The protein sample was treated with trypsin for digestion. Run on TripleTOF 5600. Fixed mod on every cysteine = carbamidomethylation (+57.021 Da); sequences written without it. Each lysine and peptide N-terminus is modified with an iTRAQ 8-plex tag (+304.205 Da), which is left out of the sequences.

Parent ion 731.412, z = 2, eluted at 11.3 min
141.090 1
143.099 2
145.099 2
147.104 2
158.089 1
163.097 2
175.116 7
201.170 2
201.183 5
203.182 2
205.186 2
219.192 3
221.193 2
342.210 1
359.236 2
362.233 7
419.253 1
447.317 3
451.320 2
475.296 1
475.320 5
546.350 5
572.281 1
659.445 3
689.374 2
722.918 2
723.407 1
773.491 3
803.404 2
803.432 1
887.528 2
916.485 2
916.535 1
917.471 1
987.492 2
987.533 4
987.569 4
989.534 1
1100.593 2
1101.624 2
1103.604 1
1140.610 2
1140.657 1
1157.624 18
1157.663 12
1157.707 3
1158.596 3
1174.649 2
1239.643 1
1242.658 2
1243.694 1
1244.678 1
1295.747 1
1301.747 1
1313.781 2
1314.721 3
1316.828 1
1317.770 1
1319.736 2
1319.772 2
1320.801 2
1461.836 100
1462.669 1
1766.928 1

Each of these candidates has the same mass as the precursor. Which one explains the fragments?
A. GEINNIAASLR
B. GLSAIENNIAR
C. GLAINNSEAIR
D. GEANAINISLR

GLAINNSEAIR, labeled C. b and y ions matched: 4 for A, 7 for B, 14 for C and 4 for D.

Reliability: secure, 99%
Fragment ions: {"175.116": "y1", "342.210": "y3-NH3", "359.236": "y3", "362.233": "b1", "447.317": "a2", "475.320": "b2", "546.350": "b3", "659.445": "b4", "722.918": "prec-NH3 2+", "773.491": "b5", "803.404": "y7", "887.528": "b6", "916.485": "y8", "987.533": "y9", "1100.593": "y10", "1103.604": "b8", "1157.624": "b9-NH3", "1174.649": "b9", "1461.836": "prec"}